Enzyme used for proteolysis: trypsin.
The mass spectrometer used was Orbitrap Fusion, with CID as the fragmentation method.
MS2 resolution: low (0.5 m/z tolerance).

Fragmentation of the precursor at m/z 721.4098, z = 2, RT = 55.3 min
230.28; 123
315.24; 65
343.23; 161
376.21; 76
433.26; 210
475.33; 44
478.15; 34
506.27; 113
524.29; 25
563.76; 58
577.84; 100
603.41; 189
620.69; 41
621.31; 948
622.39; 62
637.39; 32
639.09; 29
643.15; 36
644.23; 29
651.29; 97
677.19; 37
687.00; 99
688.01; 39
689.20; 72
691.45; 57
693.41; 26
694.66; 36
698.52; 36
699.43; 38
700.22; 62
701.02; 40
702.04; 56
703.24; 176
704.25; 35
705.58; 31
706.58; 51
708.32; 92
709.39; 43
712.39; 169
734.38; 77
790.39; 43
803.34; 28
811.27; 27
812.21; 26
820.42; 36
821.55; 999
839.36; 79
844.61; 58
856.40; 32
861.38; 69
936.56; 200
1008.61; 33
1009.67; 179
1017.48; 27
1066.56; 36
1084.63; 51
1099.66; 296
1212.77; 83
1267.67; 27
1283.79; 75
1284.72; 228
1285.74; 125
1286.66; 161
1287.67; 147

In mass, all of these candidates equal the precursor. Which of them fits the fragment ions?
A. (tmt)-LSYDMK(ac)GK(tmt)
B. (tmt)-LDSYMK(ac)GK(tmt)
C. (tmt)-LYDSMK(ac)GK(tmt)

C, which is (tmt)-LYDSMK(ac)GK(tmt). The counts of b and y ions that match are 10 for A, 10 for B and 14 for C.

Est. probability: 99%
Identified fragments:
| m/z | ion |
|---|---|
| 315.24 | a1 |
| 343.23 | b1 |
| 376.21 | y1 |
| 433.26 | y2 |
| 506.27 | b2 |
| 603.41 | y3 |
| 621.31 | b3 |
| 622.39 | b3 M+1 |
| 708.32 | b4 |
| 709.39 | b4 M+1 |
| 712.39 | precursor-H2O²⁺ |
| 734.38 | y4 |
| 803.34 | y5-H2O |
| 821.55 | y5 |
| 839.36 | b5 |
| 936.56 | y6 |
| 1009.67 | b6 |
| 1066.56 | b7 |
| 1099.66 | y7 |